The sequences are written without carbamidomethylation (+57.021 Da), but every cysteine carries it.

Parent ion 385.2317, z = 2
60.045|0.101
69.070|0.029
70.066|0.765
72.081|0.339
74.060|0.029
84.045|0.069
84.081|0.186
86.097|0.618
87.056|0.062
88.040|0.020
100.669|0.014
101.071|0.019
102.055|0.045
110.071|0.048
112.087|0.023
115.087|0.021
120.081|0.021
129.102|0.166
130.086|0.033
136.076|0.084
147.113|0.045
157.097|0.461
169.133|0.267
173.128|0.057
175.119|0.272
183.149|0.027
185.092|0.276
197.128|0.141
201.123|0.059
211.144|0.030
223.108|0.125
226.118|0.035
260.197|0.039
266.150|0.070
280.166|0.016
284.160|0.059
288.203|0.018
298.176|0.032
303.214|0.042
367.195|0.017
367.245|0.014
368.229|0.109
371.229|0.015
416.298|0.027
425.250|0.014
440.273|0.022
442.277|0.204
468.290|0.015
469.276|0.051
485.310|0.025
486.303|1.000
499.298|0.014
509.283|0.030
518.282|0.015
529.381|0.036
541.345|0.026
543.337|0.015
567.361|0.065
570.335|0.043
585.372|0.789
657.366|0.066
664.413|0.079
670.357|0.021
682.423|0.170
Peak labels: 60.045 a1, 70.066 immonium P, 72.081 immonium V, 74.060 immonium T, 86.097 immonium L/I, 112.087 immonium R-NH3, 157.097 a2, 169.133 internal PV-CO, 173.128 internal VT-CO, 175.119 y1, 183.149 internal PI-CO, 185.092 b2, 197.128 internal PV, 201.123 internal VT, 211.144 internal PI, 266.150 b3-H2O, 280.166 internal PVT-H2O, 284.160 b3, 288.203 y2, 298.176 internal PVT, 367.195 b4-H2O, 367.245 y3-H2O, 368.229 y3-NH3, 468.290 y4-H2O, 469.276 y4-NH3, 486.303 y4, 567.361 y5-H2O, 585.372 y5, 664.413 y6-H2O, 682.423 y6
Interpretation: SPVTPIR (0.99)
Elemental formula: C34H60N10O10; Error: -0.7 ppm; Matched intensity: 78%; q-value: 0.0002; Measured neutral mass: 768.449 Da; Residues the ladder does not order: T4-P5

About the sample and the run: The sample is from Schistosoma mansoni. The protease here was trypsin.